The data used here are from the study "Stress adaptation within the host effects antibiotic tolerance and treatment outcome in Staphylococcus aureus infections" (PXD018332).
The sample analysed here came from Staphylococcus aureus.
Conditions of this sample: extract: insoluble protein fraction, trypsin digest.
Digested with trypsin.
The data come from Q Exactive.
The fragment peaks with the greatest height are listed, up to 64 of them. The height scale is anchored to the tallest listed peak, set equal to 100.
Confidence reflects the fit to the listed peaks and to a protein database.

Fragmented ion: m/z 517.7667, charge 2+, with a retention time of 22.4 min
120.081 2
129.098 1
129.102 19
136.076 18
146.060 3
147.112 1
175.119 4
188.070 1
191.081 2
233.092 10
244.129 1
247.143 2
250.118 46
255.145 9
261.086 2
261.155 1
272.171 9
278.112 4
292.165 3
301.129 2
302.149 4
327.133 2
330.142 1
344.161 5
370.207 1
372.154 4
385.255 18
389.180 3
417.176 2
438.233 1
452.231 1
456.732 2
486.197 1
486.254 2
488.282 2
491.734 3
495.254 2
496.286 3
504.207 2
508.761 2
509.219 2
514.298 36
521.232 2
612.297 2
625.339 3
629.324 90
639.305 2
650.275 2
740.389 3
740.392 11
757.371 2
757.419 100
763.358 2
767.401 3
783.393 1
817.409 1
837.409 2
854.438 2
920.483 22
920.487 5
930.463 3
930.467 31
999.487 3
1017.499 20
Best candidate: NYKDELPR
Confidence in the match: 0.99
Elemental formula: C45H71N13O15
Precursor mass error: -0.4 ppm
Matched intensity: 72%
Cleavages seen: 7 of 7
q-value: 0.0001
Observed mass: 1033.519 Da
Order not fixed by the main ion series: none
Matched peaks:
* 175.119 = y1
* 272.171 = y2
* 385.255 = y3
* 514.298 = y4
* 629.324 = y5
* 757.419 = y6
* 920.483 = y7
* 278.112 = b2
* 521.232 = b4
* 650.275 = b5
* 763.358 = b6
* 255.145 = y2-NH3
* 496.286 = y4-H2O
* 612.297 = y5-NH3
* 740.392 = y6-NH3
* 370.207 = y6-H2O 2+
* 452.231 = y7-NH3 2+
* 261.086 = b2-NH3
* 389.180 = b3-NH3
* 504.207 = b4-NH3
* 250.118 = a2
* 508.761 = prec-H2O 2+
* 244.129 = internal KD
* 292.165 = internal YK
* 486.254 = internal KDEL
* 136.076 = immonium Y